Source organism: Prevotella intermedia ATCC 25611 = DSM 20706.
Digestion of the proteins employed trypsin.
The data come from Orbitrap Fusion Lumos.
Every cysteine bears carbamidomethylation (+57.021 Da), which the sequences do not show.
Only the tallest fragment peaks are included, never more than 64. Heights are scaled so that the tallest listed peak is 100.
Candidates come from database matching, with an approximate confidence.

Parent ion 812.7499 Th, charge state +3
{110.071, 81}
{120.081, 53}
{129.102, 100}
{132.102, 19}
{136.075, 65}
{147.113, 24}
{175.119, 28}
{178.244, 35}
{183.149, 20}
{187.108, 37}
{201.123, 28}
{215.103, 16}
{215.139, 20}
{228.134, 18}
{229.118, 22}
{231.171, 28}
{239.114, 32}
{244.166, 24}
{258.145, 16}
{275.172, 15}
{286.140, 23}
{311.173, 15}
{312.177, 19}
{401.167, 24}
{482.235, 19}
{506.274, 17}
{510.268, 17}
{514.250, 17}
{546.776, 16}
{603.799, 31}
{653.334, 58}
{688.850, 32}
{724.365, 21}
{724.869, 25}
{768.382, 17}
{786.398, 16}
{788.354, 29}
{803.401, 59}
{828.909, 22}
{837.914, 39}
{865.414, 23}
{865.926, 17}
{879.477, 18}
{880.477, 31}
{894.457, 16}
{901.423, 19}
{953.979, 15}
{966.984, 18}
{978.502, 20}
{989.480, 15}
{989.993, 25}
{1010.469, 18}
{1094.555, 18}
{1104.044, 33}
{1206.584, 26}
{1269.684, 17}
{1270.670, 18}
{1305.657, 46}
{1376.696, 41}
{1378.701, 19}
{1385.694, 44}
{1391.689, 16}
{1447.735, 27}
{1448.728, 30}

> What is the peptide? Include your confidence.
KHSEPASQINNVAAGTSLGDLDVL
Est. probability: 99%

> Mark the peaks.
132.102 -> y(1), 231.171 -> y(2), 482.235 -> b(4), 865.414 -> b(8), 978.502 -> b(9), 546.776 -> b(10) 2+, 1206.584 -> b(11), 603.799 -> b(11) 2+, 1305.657 -> b(12), 653.334 -> b(12) 2+, 1376.696 -> b(13), 688.850 -> b(13) 2+, 1447.735 -> b(14), 724.365 -> b(14) 2+, 803.401 -> b(16) 2+, 989.480 -> b(20) 2+, 837.914 -> b(17)-H2O 2+, 894.457 -> b(18)-H2O 2+, 258.145 -> SLG internal, 286.140 -> LGD internal, 401.167 -> GDLD internal, 110.071 -> immonium H, 724.869 -> b(14) 2+ iso1, 1448.728 -> b(14) iso1

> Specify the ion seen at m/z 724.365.
The ion at m/z 724.365 is b(14) 2+, corresponding to the first 14 residues (KHSEPASQINNVAA), charge 2+.

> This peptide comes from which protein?
Small ribosomal subunit protein bS1 (hbp, Q8VUE2), residues 557 to 580; number of other genes with the same peptide: 2.